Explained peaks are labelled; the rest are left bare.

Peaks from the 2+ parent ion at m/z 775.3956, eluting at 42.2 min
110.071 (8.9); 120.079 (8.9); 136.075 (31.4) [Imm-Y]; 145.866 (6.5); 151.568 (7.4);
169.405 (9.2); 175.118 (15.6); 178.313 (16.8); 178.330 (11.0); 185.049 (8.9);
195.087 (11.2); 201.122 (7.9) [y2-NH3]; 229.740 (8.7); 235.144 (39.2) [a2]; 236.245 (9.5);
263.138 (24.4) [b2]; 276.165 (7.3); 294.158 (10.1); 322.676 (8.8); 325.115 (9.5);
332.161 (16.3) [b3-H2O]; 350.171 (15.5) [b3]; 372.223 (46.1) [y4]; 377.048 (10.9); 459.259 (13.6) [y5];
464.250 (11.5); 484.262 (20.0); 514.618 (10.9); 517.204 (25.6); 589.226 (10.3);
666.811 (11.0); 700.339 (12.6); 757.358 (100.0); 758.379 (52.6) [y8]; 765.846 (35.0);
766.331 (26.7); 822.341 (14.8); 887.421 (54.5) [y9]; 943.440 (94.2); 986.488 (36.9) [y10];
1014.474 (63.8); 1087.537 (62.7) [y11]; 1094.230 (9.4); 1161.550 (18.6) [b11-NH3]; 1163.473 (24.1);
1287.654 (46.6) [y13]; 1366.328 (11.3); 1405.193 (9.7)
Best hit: YVSLTVEGNQSPGAK - very strong
Mods: none | Calculated mass: 1548.7784 Da | Precursor mass error: -1.1 ppm | Cleavages seen: 8 of 14 | Observed mass: 1548.777 Da

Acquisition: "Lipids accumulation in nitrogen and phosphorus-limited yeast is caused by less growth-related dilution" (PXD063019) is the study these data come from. Species in the dataset: Yarrowia lipolytica and Rhodotorula toruloides. Sample details: strain: IFO0880; material: cells; method: label-free data-dependent acquisition, Orbitrap Fusion Lumos. For digestion, trypsin was used. These are HCD spectra.